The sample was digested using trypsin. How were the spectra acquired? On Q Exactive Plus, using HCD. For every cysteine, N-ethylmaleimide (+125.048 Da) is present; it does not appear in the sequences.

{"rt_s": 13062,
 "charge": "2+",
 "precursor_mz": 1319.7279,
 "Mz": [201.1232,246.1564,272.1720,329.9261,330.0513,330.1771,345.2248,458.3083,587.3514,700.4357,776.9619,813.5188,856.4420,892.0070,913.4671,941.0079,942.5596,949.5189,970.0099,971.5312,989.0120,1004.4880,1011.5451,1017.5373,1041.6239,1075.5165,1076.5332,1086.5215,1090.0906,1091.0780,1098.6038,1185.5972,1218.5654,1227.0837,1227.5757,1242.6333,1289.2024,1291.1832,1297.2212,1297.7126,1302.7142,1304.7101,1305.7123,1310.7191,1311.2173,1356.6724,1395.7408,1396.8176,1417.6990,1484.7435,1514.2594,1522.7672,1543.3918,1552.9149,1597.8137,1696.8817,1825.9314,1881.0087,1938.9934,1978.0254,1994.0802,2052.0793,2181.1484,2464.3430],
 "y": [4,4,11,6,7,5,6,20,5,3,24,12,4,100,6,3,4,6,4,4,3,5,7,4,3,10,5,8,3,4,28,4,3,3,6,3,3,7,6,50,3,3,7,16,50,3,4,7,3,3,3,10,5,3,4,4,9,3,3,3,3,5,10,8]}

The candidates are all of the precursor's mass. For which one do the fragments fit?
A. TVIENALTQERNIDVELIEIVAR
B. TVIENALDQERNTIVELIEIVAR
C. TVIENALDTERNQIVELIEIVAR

C.

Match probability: 99%
What each peak is: 246.1564 is y2 | 345.2248 is y3 | 458.3083 is y4 | 587.3514 is y5 | 700.4357 is y6 | 813.5188 is y7 | 942.5596 is y8 | 1041.6239 is y9 | 1396.8176 is y12 | 1552.9149 is y13 | 776.9619 is y13 2+ | 892.0070 is y15 2+ | 949.5189 is y16 2+ | 1098.6038 is y19 2+ | 201.1232 is b2 | 856.4420 is b8 | 1086.5215 is b10 | 1242.6333 is b11 | 1356.6724 is b12 | 1484.7435 is b13 | 1597.8137 is b14 | 1696.8817 is b15 | 1825.9314 is b16 | 913.4671 is b16 2+ | 1938.9934 is b17 | 970.0099 is b17 2+ | 2052.0793 is b18 | 2181.1484 is b19 | 1091.0780 is b19 2+ | 2464.3430 is b22 | 1881.0087 is y16-NH3 | 941.0079 is y16-NH3 2+ | 1994.0802 is y17-NH3 | 1090.0906 is y19-NH3 2+ | 1017.5373 is b18-H2O 2+ | 1310.7191 is p-H2O 2+ | 1311.2173 is p-NH3 2+